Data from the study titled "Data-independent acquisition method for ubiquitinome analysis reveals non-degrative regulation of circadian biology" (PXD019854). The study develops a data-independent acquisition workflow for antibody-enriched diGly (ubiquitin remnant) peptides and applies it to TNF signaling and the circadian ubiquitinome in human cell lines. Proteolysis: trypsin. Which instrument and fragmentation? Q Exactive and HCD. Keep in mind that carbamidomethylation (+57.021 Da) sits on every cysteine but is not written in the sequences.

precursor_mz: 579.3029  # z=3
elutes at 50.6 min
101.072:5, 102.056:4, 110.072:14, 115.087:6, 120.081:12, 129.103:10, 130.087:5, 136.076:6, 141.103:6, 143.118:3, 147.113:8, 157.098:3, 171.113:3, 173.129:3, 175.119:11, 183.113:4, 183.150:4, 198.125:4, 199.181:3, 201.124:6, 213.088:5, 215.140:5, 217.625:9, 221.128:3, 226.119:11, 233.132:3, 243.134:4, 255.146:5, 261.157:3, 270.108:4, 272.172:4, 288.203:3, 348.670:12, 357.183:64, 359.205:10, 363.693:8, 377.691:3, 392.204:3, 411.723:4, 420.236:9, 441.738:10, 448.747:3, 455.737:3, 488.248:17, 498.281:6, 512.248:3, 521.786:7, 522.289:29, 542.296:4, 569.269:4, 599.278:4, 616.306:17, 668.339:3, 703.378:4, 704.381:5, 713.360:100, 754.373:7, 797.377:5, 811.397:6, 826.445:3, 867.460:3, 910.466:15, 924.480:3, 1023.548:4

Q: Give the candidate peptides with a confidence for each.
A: VGPDGK[+114.0429]ELIPQESPR 99%

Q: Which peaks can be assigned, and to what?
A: 175.119: y1 +R, 272.172: y2 +P, 359.205: y3 +S, 488.248: y4 +E, 616.306: y5 +Q, 713.360: y6 +P, 357.183: y6++, 826.445: y7 +I, 157.098: b2 +VG, 668.339: b6, 797.377: b7 +E, 910.466: b8 +L, 455.737: b8++, 1023.548: b9 +I, 255.146: y2-NH3, 599.278: y5-NH3, 348.670: y6-NH3++, 129.103: a2, 198.125: internal PQ-CO, 213.088: internal PD, 215.140: internal EL-CO, 226.119: internal PQ, 243.134: internal EL, 270.108: internal GPD, 512.248: internal PDGK[+114.0429], 542.296: internal GK[+114.0429]EL, 754.373: internal PDGK[+114.0429]EL, 101.072: Q immonium, 102.056: E immonium